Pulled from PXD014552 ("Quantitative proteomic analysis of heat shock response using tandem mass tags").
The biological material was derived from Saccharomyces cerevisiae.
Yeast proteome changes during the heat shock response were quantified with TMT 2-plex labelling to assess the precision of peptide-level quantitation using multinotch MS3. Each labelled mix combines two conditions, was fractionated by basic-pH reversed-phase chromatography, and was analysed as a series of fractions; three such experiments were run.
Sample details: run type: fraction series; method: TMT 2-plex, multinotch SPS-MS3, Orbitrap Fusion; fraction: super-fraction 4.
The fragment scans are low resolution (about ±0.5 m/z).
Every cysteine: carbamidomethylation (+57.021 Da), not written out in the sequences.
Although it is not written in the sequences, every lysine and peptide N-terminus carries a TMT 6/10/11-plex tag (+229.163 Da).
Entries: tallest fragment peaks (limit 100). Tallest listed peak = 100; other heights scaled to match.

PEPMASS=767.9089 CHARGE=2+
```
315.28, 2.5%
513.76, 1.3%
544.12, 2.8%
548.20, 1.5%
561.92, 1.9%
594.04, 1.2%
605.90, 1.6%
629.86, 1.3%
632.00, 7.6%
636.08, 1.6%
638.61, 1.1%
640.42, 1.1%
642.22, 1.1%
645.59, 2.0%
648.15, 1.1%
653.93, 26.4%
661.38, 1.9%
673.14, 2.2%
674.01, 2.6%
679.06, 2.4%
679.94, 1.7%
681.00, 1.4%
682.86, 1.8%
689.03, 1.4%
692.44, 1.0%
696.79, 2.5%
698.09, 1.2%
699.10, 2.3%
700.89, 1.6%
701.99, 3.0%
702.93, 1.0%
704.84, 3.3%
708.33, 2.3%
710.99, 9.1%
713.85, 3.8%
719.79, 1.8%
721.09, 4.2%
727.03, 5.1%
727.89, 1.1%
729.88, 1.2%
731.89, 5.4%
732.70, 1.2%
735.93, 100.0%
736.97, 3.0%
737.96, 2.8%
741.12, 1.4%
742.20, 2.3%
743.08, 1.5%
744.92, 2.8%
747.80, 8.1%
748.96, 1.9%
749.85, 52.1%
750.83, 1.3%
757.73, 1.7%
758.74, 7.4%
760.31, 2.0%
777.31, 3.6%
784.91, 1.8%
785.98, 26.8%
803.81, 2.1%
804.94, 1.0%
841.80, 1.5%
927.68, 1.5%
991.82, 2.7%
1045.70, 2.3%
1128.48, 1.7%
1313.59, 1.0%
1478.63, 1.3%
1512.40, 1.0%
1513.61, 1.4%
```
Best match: unknown
Measured neutral mass: 1533.803 Da